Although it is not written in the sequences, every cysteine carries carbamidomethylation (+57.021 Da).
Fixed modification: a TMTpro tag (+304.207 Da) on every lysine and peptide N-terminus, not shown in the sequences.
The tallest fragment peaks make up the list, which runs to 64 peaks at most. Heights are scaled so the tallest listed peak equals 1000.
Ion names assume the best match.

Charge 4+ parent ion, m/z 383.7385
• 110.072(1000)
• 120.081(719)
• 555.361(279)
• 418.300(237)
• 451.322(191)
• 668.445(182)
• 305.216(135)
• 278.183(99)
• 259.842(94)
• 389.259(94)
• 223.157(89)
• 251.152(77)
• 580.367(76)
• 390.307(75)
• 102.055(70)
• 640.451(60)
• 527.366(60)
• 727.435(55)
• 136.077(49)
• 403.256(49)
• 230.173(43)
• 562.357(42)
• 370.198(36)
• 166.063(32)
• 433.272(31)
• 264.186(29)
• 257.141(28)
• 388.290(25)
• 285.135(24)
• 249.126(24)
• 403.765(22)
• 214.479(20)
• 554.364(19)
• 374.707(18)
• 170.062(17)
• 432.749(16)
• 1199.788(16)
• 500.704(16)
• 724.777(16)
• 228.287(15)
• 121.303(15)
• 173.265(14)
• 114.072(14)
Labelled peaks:
mz,ion
451.322,y1 +K
580.367,y2 +E
727.435,y3 +F
432.749,y4^2 +H
418.300,b1 +L
555.361,b2 +H
278.183,b2^2
668.445,b3 +L
403.256,b4^2 +H
562.357,y2-18
390.307,a1
527.366,a2
640.451,a3
223.157,internal HL-28
251.152,internal HL
257.141,internal HF-28
285.135,internal HF
102.055,imm E
110.072,imm H
120.081,imm F
305.216,intact tag
Peptide matches: {"LHLHFEK": 0.99}
Precursor mass error: +5.3 ppm; Matched intensity: 84%; Cleavages seen: 6 of 6; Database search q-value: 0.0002; Protein: Seizure protein 6 (Sez6, Q7TSK2); Protein positions: 452-458; Order not fixed by the main ion series: none

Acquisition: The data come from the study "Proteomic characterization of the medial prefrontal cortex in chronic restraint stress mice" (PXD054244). Organism: Mus musculus. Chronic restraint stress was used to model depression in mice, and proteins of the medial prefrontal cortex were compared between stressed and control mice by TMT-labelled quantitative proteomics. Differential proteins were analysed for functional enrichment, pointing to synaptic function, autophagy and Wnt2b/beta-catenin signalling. Proteins were cut into peptides with trypsin. Source instrument: Orbitrap Fusion Lumos.